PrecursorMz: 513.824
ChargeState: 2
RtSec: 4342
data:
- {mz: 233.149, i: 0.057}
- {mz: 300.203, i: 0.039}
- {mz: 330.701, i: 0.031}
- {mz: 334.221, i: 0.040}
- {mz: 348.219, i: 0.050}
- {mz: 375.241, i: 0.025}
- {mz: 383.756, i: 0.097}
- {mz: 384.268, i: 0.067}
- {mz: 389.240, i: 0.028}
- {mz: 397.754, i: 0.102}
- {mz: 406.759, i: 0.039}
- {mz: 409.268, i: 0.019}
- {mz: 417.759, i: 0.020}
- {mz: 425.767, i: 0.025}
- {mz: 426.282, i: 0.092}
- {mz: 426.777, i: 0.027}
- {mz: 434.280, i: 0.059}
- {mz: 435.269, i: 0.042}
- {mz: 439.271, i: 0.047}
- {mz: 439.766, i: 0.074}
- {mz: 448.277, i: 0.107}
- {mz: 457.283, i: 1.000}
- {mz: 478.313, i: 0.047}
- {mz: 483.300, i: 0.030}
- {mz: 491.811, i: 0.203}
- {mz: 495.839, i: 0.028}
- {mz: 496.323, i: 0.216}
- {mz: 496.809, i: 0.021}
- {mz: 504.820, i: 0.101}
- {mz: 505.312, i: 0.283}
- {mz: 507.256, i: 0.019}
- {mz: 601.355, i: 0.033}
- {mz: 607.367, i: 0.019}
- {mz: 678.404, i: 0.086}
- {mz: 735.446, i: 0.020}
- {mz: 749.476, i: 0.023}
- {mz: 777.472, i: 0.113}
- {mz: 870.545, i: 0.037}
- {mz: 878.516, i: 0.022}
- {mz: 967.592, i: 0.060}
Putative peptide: no peptide assigned

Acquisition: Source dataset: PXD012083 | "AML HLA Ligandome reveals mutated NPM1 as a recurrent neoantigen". Organism of origin: Homo sapiens. A protease was not used on the sample before the peptides were measured. Precursors were fragmented using CID.